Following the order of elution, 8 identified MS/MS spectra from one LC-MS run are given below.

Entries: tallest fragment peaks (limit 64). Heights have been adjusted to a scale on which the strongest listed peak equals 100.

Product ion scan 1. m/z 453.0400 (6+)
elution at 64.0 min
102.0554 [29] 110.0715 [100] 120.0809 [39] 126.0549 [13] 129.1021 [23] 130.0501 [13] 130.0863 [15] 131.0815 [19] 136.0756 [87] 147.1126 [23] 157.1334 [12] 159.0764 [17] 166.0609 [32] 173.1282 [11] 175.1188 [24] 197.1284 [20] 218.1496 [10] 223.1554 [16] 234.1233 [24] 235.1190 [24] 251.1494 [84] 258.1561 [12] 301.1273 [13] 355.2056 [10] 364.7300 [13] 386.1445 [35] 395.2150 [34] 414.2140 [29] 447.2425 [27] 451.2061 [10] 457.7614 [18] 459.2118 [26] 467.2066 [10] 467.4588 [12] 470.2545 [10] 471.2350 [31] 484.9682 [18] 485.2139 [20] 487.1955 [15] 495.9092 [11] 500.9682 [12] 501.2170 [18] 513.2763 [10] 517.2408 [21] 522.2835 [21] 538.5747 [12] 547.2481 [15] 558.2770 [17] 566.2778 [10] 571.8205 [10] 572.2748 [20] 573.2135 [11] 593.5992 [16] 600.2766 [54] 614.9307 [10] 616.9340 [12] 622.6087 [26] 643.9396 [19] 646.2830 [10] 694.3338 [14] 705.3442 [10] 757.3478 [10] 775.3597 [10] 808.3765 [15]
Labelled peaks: 175.12: y1, 459.21: y3, 538.57: y12^3, 614.93: y14^3, 643.94: y15^3, 251.15: b2, 414.21: b3, 471.24: b4, 600.28: b5, 258.16: y2-64, 395.22: y3-64, 558.28: y4-64, 705.34: y5-64, 223.16: a2, 487.20: internal HYGE, 102.06: Imm-E, 110.07: Imm-H, 120.08: Imm-F, 136.08: Imm-Y
Leading candidate: LHYGEIASNDHRYPSGM[+15.9949]FYHM[+15.9949]R
Certainty: highly likely, 90%
Modifications: oxidation on M17 and oxidation on M21
Formula: C119H169N35O35S2
Intensity explained: 47%

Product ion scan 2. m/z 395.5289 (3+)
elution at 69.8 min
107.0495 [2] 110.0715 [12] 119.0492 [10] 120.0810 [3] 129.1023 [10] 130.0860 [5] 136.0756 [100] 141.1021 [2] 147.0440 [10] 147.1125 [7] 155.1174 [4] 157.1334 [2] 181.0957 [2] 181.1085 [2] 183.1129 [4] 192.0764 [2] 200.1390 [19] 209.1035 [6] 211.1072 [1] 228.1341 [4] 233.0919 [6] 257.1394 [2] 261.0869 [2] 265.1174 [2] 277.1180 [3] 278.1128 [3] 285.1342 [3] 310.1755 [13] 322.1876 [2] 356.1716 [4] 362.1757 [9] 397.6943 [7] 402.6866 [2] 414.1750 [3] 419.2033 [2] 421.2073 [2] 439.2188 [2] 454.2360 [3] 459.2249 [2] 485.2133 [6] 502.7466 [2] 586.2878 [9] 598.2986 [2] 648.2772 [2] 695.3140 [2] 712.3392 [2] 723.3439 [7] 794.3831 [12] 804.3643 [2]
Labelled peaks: 147.11: y1, 310.18: y2, 439.22: y3, 586.29: y4, 723.34: y5, 362.18: y5^2, 794.38: y6, 397.69: y6^2, 454.24: y7^2, 278.11: b2, 129.10: y1-18, 130.09: y1-17, 421.21: y3-18, 211.11: y3-18^2, 285.13: y4-17^2, 502.75: y8-17^2, 261.09: b2-17, 181.11: internal AH-28, 200.14: internal NI-28, 209.10: internal AH, 228.13: internal NI, 277.12: internal FE, 322.19: internal IAH, 356.17: internal AHF, 414.18: internal HFE, 485.21: internal AHFE, 110.07: Imm-H, 120.08: Imm-F, 136.08: Imm-Y
Leading candidate: YNIAHFEYK
Certainty: almost certain, 99%
Modifications: none
Formula: C57H77N13O15
Intensity explained: 81%

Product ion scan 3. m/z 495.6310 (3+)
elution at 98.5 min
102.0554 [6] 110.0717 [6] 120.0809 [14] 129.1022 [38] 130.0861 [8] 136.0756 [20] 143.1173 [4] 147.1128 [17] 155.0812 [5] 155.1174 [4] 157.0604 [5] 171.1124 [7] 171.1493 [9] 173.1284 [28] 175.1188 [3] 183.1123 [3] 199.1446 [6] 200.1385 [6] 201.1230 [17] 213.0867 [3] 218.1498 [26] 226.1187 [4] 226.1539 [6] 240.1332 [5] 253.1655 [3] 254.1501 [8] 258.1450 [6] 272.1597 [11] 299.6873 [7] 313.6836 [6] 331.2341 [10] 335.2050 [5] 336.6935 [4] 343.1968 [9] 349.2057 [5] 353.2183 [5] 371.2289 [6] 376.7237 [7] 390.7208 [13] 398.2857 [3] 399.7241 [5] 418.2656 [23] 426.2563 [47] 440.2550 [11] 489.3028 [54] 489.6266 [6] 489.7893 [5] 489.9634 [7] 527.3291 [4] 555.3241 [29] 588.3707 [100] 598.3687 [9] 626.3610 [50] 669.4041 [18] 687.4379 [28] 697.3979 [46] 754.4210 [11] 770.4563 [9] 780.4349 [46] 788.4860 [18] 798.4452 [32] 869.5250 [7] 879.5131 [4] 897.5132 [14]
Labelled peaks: 147.11: y1, 218.15: y2, 331.23: y3, 418.27: y4, 489.30: y5, 588.37: y6, 687.44: y7, 788.49: y8, 555.32: b5, 626.36: b6, 313.68: b6^2, 697.40: b7, 349.21: b7^2, 798.45: b8, 399.72: b8^2, 897.51: b9, 129.10: y1-18, 130.09: y1-17, 200.14: y2-18, 201.12: y2-17, 253.17: b2-17, 780.43: b8-18, 390.72: b8-18^2, 440.26: b9-18^2, 489.79: b10-18^2, 527.33: a5, 598.37: a6, 669.40: a7, 770.46: a8, 869.53: a9, 489.63: precursor-18^3, 143.12: internal VA-28, 171.11: internal VA, 171.15: internal VV-28, 199.14: internal VV, 240.13: internal VAS-18, 254.15: internal ATV-18, 258.15: internal VAS, 272.16: internal ATV, 343.20: internal AATV, 371.23: internal ATVV, 102.06: Imm-E, 489.96: precursor-18^3+i
Leading candidate: LRGVEAATVVASLAK
Certainty: almost certain, 99%
Modifications: none
Formula: C65H117N19O20
Intensity explained: 79%

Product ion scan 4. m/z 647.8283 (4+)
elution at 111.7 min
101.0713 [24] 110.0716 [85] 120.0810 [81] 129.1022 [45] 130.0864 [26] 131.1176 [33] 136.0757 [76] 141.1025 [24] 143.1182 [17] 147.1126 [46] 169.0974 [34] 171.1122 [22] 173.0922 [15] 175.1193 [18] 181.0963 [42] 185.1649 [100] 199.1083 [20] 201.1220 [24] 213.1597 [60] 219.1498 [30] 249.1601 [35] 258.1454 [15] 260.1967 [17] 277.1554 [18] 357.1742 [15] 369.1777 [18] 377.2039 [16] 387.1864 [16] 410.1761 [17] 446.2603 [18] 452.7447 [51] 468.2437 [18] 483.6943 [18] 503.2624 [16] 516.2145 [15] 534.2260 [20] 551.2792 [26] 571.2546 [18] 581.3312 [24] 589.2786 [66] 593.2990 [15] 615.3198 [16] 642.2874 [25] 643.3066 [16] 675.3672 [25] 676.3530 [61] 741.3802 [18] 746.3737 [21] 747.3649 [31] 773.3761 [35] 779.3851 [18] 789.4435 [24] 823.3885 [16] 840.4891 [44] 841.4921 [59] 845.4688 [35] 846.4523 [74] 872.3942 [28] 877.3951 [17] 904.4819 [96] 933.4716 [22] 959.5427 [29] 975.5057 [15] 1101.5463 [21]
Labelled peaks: 147.11: y1, 446.26: y4, 593.30: y5, 904.48: y8, 452.74: y8^2, 975.51: y9, 773.38: y15^2, 213.16: b2, 746.37: b7, 129.10: y1-18, 130.09: y1-17, 258.15: y2-18, 741.38: y15-64^2, 468.24: b5-18, 581.33: b6-18, 185.16: a2, 387.19: internal DASI
Leading candidate: IVDASIM[+15.9949]PTVPSGNTNAPTIM[+15.9949]VAEK
Certainty: highly likely, 90%
Modifications: oxidation on M7 and oxidation on M21
Formula: C110H186N28O39S2
Intensity explained: 30%

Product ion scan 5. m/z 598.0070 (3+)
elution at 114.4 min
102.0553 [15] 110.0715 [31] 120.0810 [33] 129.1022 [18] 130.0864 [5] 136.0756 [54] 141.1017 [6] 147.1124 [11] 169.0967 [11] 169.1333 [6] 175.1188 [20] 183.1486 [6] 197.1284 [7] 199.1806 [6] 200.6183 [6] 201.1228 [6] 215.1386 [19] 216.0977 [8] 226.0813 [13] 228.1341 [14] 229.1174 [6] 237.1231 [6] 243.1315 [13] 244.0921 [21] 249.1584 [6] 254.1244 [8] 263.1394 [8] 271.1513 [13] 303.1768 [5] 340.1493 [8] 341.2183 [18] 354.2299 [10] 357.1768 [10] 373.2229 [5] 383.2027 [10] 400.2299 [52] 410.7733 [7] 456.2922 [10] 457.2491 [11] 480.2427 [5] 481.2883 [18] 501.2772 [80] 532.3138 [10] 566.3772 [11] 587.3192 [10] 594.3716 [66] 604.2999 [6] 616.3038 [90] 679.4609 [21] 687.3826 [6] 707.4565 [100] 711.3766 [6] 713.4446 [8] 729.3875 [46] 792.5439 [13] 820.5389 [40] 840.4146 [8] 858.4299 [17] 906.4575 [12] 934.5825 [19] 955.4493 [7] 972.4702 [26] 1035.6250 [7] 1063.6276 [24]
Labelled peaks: 175.12: y1, 303.18: y3, 400.23: y4, 200.62: y4^2, 501.28: y5, 616.30: y6, 729.39: y7, 858.43: y8, 972.47: y9, 271.15: b2, 481.29: b4, 594.37: b5, 707.46: b6, 354.23: b6^2, 820.54: b7, 410.77: b7^2, 934.58: b8, 1063.63: b9, 532.31: b9^2, 383.20: y4-17, 711.38: y7-18, 840.41: y8-18, 955.45: y9-17, 254.12: b2-17, 566.38: a5, 679.46: a6, 792.54: a7, 1035.63: a9, 141.10: internal PA-28, 169.10: internal PA, 201.12: internal LD-28, 215.14: internal EL-28, 216.10: internal NE-28, 226.08: internal NE-18, 228.13: internal LN, 229.12: internal LD, 243.13: internal EL, 244.09: internal NE, 341.22: internal LLN, 357.18: internal LNE, 102.06: Imm-E
Leading candidate: NRPILLLNELDTPAGR
Certainty: almost certain, 99%
Modifications: none
Formula: C78H134N24O24
Intensity explained: 76%

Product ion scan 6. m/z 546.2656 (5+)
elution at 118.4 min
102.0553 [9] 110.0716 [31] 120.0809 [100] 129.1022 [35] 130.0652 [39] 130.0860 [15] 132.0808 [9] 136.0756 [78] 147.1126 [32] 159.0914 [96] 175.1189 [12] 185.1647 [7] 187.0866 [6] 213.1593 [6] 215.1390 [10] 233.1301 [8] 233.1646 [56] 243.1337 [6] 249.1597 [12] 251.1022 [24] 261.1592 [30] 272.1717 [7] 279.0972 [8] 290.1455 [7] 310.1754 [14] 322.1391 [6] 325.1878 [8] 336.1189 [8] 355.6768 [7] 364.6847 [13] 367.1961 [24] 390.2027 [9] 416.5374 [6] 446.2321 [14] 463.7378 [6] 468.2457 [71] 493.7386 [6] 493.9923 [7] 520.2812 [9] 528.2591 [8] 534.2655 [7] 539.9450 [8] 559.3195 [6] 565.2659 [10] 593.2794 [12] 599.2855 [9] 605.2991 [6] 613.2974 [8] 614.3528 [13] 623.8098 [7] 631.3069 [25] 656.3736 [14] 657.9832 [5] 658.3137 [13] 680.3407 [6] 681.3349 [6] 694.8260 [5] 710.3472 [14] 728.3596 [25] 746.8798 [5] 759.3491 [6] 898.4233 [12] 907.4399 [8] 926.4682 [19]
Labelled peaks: 147.11: y1, 310.18: y2, 367.20: y3, 468.25: y4, 631.31: y5, 728.36: y6, 364.68: y6^2, 261.16: b2, 390.20: b3, 746.88: b12^2, 907.44: b15^2, 605.30: b15^3, 129.10: y1-18, 130.09: y1-17, 613.30: y5-18, 710.35: y6-18, 355.68: y6-18^2, 898.42: b15-18^2, 233.16: a2, 215.14: internal LE-28, 243.13: internal LE, 322.14: internal YTG, 102.06: Imm-E, 110.07: Imm-H, 120.08: Imm-F, 136.08: Imm-Y, 159.09: Imm-W
Leading candidate: FLEPKDDHLLFHM[+15.9949]SSWPYTGYK
Certainty: highly likely, 90%
Modifications: oxidation on M13
Formula: C129H179N29O35S
Intensity explained: 67%

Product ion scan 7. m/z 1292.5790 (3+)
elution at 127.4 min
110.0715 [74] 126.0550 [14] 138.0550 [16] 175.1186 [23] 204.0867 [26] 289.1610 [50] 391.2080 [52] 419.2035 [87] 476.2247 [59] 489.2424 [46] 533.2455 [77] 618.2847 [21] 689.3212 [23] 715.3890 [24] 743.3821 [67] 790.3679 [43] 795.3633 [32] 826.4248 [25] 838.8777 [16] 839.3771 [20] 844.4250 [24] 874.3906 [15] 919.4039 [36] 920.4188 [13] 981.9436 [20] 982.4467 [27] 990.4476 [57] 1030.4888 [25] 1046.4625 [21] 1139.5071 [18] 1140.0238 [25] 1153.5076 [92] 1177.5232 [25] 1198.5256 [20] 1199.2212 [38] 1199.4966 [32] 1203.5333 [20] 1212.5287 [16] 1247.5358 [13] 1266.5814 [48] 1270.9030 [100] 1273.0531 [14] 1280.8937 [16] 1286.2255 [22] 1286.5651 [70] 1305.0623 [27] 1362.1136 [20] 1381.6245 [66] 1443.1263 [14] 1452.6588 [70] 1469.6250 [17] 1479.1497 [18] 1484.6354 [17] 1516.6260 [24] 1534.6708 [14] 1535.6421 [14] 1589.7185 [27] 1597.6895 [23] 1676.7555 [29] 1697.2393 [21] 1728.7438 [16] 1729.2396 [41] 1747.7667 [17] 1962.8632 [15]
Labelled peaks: 175.12: y1, 289.16: y2, 489.24: y4, 618.28: y5, 689.32: y6, 790.37: y7, 919.40: y8, 990.45: y9, 1153.51: y10, 1266.58: y11, 1381.62: y12, 1452.66: y13, 1589.72: y14, 795.36: y14^2, 1676.76: y15, 838.88: y15^2, 1747.77: y16, 874.39: y16^2, 1962.86: y18, 981.94: y18^2, 1046.46: y19^2, 1139.51: y21^2, 1203.53: y22^2, 1212.53: b23^2, 1362.11: b26^2, 1479.15: b28^2, 419.20: b4-17, 476.22: b5-17, 533.25: b6-17, 743.38: b8-17, 844.43: b9-17, 1030.49: b11-17, 1534.67: b29-18^2, 1286.57: precursor-18^3, 110.07: Imm-H, 839.38: y15^2+i, 982.45: y18^2+i
Leading candidate: QAVHGGPITGEMEYQSVENTASHADIYAETAEAENR
Certainty: almost certain, 99%
Modifications: none
Formula: C162H247N47O62S
Intensity explained: 67%

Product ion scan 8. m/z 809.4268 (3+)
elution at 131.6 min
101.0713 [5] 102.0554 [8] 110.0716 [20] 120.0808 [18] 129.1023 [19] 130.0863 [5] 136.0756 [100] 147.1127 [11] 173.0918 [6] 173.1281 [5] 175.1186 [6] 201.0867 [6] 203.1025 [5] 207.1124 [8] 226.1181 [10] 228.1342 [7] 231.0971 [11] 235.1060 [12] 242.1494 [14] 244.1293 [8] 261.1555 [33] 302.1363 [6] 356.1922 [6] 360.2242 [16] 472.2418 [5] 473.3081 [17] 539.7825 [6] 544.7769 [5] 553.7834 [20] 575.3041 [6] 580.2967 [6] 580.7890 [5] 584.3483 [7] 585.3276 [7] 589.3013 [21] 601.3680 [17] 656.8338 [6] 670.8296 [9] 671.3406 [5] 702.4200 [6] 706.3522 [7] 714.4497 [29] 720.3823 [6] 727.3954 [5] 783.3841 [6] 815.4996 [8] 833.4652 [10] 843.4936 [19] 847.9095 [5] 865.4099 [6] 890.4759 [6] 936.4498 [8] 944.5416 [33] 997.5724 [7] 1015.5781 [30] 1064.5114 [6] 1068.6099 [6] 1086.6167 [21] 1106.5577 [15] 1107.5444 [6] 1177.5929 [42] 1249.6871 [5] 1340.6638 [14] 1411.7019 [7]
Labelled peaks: 147.11: y1, 261.16: y2, 360.22: y3, 473.31: y4, 601.37: y5, 714.45: y6, 843.49: y7, 944.54: y8, 1015.58: y9, 1086.62: y10, 1249.69: y11, 242.15: b3, 356.19: b4, 720.38: b7, 833.47: b8, 890.48: b9, 1106.56: b11, 553.78: b11^2, 1177.59: b12, 589.30: b12^2, 1340.66: b13, 670.83: b13^2, 1411.70: b14, 706.35: b14^2, 129.10: y1-18, 130.09: y1-17, 244.13: y2-17, 997.57: y9-18, 1068.61: y10-18, 544.78: b11-18^2, 580.30: b12-18^2, 580.79: b12-17^2, 783.38: b16-18^2, 847.91: b17-18^2, 101.07: a2, 173.09: internal AT, 201.09: internal EA, 203.10: internal TE-28, 207.11: internal AY-28, 228.13: internal IN, 231.10: internal TE, 235.11: internal AY, 302.14: internal ATE, 472.24: internal TEIQ, 102.06: Imm-E, 110.07: Imm-H, 136.08: Imm-Y
Leading candidate: AGININHLGSEAYAATEIQLVNK
Certainty: almost certain, 99%
Modifications: none
Formula: C106H172N30O35
Intensity explained: 85%

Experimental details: The origin of the sample is Aedes aegypti aegypti. Eggshells enriched by Dounce homogenization and filtration, extracted in 6 M guanidine HCl, ethanol precipitated, run 1 cm into SDS-PAGE gel, in-gel trypsin/LysC digestion, Q Exactive Plus nanoESI LC-MS/MS. Sample conditions: material: eggshell from mature ovarian follicles; extract: 6 M guanidine hydrochloride extraction, gel band; time: 4 days after blood meal. The digesting enzyme was trypsin. Acquisition was done on Q Exactive Plus.